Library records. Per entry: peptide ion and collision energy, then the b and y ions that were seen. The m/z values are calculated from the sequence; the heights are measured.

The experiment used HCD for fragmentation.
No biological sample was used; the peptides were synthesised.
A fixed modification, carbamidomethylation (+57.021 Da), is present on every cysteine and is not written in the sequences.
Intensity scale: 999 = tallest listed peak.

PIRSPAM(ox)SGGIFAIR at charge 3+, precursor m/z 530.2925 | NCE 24
175.119 60 y1
211.144 50 b2
253.658 60 y4²⁺
276.169 20 b5²⁺
288.203 50 y2
310.200 60 y5²⁺
311.687 160 b6²⁺
338.711 10 y6²⁺
359.240 160 y3
367.245 30 b3
385.205 999 b7²⁺
410.737 60 y8²⁺
428.721 330 b8²⁺
454.277 30 b4
457.232 220 b9²⁺
484.255 130 y9²⁺
485.742 320 b10²⁺
506.309 779 y4
519.774 10 y10²⁺
542.284 220 b11²⁺
568.300 30 y11²⁺
611.816 30 y12²⁺
615.819 70 b12²⁺
619.393 120 y5
622.367 300 b6
651.337 50 b13²⁺
676.414 360 y6
689.867 290 y13²⁺
707.879 20 b14²⁺
733.436 350 y7
746.409 170 y14²⁺
769.403 130 b7
820.468 609 y8
856.435 40 b8
913.456 30 b9
967.503 50 y9
970.477 110 b10
1083.562 30 b11

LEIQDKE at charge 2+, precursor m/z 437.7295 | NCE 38
148.060 110 y1
243.134 819 b2
276.155 999 y2
391.182 609 y3
519.241 260 y4
632.325 240 y5
761.368 100 y6

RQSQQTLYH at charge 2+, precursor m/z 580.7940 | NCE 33
156.077 999 y1
285.167 20 b2
314.662 30 b5²⁺
319.140 320 y2
365.186 70 b6²⁺
421.728 10 b7²⁺
432.224 30 y3
500.258 50 b4
628.316 50 b5
729.364 200 b6
842.448 400 b7
1005.511 569 b8

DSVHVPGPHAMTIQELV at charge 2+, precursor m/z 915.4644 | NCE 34
118.086 40 y1
203.066 10 b2
231.170 90 y2
439.194 999 b4
463.728 120 b9²⁺
488.271 50 y4
499.246 230 b10²⁺
538.262 599 b5
564.766 120 b11²⁺
615.290 250 b12²⁺
635.315 20 b6
671.832 50 b13²⁺
692.336 140 b7
735.862 220 b14²⁺
800.383 200 b15²⁺
856.925 40 b16²⁺
904.481 20 y8
926.448 40 b9
997.485 50 b10
1041.540 20 y9
1128.526 30 b11
1138.593 20 y10
1229.573 20 b12
1292.667 100 y12

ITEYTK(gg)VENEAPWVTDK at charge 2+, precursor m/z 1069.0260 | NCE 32
147.113 130 y1
215.139 70 b2
262.140 100 y2
344.182 170 b3
363.187 430 y3
462.256 250 y4
507.245 90 b4
745.388 999 y6
765.383 70 y12²⁺
816.425 370 y7
850.430 90 b6
945.468 100 y8
949.499 50 b7
1059.510 220 y9
1188.553 450 y10
1287.622 330 y11
1529.759 110 y12
1630.807 90 y13

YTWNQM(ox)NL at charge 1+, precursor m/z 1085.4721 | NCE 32
246.145 389 y2
265.118 477 b2
393.180 999 y3
451.198 255 b3
521.239 555 y4
565.241 788 b4
635.282 311 y5
693.299 910 b5
821.361 178 y6
840.334 233 b6

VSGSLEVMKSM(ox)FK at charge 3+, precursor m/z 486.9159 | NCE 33
147.113 240 y1
187.108 350 b2
294.181 210 y2
328.675 20 y5²⁺
331.161 30 b4
394.196 60 y6²⁺
441.217 130 y3
443.730 110 y7²⁺
466.250 10 b9²⁺
508.251 210 y8²⁺
528.249 509 y4
564.793 290 y9²⁺
573.288 130 b6
608.309 240 y10²⁺
636.820 500 y11²⁺
656.344 400 y5
680.336 999 y12²⁺
787.384 769 y6
886.453 649 y7
1015.495 490 y8
1128.579 60 y9
1215.611 10 y10